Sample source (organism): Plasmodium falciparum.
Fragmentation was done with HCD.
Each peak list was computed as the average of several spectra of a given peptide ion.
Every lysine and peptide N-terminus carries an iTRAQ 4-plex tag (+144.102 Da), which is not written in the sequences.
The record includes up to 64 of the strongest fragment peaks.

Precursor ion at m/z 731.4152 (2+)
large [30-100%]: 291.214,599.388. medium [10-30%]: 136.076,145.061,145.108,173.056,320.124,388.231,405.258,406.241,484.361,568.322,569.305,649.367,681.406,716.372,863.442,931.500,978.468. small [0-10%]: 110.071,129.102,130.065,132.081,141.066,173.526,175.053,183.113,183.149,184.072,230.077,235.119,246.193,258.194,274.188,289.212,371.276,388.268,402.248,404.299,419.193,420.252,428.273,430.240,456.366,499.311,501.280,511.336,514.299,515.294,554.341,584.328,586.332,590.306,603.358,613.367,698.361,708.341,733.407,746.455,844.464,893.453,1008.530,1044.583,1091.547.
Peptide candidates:
1. LLLDFFYDK, very high, 99%
Matched intensity: 51%
Bond coverage: 8 of 8
Order taken from the database: none
Fragment matches: 291.21 is y(1), 599.39 is b(4), 569.31 is y(3), 863.44 is y(5), 136.08 is immonium Y, 716.37 is y(4), 145.11 is cleaved tag, 406.24 is y(2), 978.47 is y(6), 484.36 is b(3), 388.23 is y(2)-H2O, 371.28 is b(2), 746.46 is b(5), 1091.55 is y(7), 456.37 is a(3), 698.36 is y(4)-H2O, 258.19 is b(1), 274.19 is y(1)-NH3